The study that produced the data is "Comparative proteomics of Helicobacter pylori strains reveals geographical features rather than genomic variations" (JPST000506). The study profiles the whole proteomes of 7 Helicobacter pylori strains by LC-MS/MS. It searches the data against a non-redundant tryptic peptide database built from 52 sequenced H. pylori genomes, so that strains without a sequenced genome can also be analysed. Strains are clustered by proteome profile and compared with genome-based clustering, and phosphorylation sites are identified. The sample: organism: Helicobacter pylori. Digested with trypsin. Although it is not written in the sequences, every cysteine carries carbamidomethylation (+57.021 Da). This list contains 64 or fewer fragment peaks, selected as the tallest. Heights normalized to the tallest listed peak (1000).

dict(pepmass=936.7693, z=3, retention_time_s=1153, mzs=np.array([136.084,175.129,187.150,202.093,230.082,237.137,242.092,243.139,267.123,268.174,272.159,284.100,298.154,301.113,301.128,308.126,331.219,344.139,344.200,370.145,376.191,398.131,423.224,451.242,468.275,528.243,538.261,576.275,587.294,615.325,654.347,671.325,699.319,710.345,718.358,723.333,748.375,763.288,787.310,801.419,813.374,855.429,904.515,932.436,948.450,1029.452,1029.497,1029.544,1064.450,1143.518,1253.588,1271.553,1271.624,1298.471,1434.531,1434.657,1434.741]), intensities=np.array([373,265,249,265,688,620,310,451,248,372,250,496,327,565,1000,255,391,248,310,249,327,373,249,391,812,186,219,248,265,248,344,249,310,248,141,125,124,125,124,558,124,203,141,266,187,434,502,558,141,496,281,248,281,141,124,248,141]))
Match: NDANLSLATIEMTYQNPMFWHVGR
ID confidence: 0.99
Other candidates: nothing close
Formula: C124H186N34O37S2; Monoisotopic mass: 2807.3160 Da; Matched intensity: 36%; Bond coverage: 12 of 23; Neutral mass: 2807.286 Da
Ions assigned: y4 (468.28), b2 (230.08), b3 (301.11), y6 (801.42), y8 (1029.50), y9 (1143.52), y4-NH3 (451.24), y3 (331.22), b4-NH3 (398.13), y5 (654.35), y10 (1271.62), y7 (932.44), internal SLA (272.16), b7-H2O (710.35), y11 (1434.66), b5 (528.24)